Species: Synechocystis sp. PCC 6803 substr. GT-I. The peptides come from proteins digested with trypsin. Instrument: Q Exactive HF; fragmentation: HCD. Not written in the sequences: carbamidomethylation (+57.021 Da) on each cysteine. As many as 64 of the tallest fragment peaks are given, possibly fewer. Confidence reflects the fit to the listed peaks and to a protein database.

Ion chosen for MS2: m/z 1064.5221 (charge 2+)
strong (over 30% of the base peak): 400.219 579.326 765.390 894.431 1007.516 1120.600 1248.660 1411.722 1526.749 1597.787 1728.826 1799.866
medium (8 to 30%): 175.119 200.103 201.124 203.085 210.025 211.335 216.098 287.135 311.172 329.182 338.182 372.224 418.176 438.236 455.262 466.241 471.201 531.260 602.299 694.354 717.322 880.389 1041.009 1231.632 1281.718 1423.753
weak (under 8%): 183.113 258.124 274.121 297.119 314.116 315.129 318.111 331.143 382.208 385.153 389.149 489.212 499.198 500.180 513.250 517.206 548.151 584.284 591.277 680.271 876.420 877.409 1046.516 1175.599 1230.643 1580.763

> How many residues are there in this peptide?
Number of residues: 18.

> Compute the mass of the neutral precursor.
2127.030 Da, which is the difference m/z − 1.00728 multiplied by 2.

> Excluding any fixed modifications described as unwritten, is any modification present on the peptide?
Modifications to report: none.

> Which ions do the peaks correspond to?
y1 +R at 175.119; y2 +Y at 338.182; y3 +Q at 466.241; y4 +I at 579.326; y5 +D at 694.354; y6 +A at 765.390; y7 +E at 894.431; y8 +L at 1007.516; y9 +L at 1120.600; y10 +Q at 1248.660; y11 +Y at 1411.722; y12 +D at 1526.749; y13 +A at 1597.787; y14 +M at 1728.826; y15 +A at 1799.866; b2 +LS at 201.124; b3 +Q at 329.182; b4 +A at 400.219; b5 +M at 531.260; b6 +A at 602.299; b7 +D at 717.322; b8 +Y at 880.389; y7-H2O at 876.420; y7-NH3 at 877.409; y10-H2O at 1230.643; y10-NH3 at 1231.632; y13-NH3 at 1580.763; b2-H2O at 183.113; b3-H2O at 311.172; b4-H2O at 382.208; b5-H2O at 513.250; b6-H2O at 584.284; a4 at 372.224; int QA at 200.103; int AM at 203.085; int SQ at 216.098; int AMA at 274.121; int SQA at 287.135; int MAD at 318.111; int QAM at 331.143; int AMAD at 389.149; int SQAM at 418.176

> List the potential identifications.
LSQAMADYQLLEADIQYR [almost certain, 99%]